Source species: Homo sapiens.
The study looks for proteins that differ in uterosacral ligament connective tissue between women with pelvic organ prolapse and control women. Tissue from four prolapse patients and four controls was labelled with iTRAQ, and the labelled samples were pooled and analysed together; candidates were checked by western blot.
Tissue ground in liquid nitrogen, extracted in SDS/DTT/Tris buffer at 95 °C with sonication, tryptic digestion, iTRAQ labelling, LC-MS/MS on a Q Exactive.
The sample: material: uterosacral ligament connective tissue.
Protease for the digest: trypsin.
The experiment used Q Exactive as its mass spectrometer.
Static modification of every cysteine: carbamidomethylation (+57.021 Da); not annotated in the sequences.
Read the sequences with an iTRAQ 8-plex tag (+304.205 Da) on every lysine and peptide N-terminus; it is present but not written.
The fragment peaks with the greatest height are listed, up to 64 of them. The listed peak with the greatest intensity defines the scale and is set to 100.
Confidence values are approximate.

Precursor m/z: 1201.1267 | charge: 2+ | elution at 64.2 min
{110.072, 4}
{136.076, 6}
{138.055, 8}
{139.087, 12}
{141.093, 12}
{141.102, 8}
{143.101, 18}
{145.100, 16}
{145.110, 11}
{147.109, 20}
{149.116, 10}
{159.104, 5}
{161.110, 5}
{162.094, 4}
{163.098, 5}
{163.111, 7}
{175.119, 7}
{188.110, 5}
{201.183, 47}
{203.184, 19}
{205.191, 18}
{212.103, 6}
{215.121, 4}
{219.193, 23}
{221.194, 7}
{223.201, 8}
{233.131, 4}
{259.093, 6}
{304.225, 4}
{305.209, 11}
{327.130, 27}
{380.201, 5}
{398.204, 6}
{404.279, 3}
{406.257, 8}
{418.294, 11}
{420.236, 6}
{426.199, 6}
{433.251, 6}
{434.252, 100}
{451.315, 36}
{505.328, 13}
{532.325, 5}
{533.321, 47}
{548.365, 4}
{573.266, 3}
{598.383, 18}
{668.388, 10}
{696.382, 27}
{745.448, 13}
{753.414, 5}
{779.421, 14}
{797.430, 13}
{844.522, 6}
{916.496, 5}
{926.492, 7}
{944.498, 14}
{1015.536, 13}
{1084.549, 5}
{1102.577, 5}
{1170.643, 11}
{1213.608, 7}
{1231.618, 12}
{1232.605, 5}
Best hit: EVYTFASEPNDVFFK 99%
Mods: only the fixed ones | Elemental formula: C99[13C]14H165N23[15N]2O32 | Monoisotopic mass: 2400.2463 Da | Matched intensity: 54% | Backbone bonds with an ion: 11 of 14 | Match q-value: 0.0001 | Protein match: Collagen alpha-3(VI) chain (COL6A3, P12111) | Protein positions: 2782-2796 | Protein's organism: Homo sapiens | Neutral mass: 2400.239 Da | Residues the ladder does not order: S7-E8, P9-D11
Marked peaks: {"451.315": "y1", "598.383": "y2", "745.448": "y3", "844.522": "y4", "1170.643": "y7", "434.252": "b1", "533.321": "b2", "696.382": "b3", "797.430": "b4", "944.498": "b5", "1015.536": "b6", "1231.618": "b8", "779.421": "b4-H2O", "926.492": "b5-H2O", "1084.549": "b7-H2O", "1213.608": "b8-H2O", "406.257": "a1", "505.328": "a2", "668.388": "a3", "212.103": "int. PN", "327.130": "int. PND", "426.199": "int. PNDV", "573.266": "int. PNDVF", "136.076": "Imm-Y", "305.209": "cleaved tag"}